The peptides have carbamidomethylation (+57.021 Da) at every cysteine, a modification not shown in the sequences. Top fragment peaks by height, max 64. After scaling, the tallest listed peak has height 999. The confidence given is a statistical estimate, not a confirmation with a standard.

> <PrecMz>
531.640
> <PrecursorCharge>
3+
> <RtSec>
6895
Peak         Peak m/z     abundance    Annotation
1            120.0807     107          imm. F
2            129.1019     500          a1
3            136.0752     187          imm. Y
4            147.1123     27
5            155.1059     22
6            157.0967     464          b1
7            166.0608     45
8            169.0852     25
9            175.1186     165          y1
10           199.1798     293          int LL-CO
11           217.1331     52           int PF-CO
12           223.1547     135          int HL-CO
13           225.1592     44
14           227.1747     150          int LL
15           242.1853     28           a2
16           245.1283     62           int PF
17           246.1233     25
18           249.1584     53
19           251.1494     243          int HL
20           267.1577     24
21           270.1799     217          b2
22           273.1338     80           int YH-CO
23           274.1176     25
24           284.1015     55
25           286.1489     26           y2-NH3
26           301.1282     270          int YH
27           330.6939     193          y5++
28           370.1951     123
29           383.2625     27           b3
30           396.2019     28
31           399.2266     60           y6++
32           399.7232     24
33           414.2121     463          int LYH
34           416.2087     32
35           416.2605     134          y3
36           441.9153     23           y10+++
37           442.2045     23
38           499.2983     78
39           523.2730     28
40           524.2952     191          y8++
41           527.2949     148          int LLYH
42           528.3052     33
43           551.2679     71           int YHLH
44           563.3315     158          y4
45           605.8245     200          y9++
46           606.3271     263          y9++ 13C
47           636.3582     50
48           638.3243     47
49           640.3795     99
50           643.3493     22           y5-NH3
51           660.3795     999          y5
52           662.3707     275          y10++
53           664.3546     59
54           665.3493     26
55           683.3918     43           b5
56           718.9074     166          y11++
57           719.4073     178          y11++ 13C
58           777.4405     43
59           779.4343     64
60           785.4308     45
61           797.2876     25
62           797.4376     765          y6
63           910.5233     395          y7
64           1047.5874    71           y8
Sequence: [+43.0058]-LLLYHLHPFLQR 99%
Formula: C77H117N21O16
Calculated mass: 1591.8987 Da
Intensity explained: 87%
Taxon: Homo sapiens
Precursor neutral mass: 1591.898 Da

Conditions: organism=Homo sapiens. Recorded for this sample: run type: fraction series; strain: HEK293; material: cells; dose: 1 mg peptide; fraction: 06. Digestion: trypsin. The fragments were produced by HCD.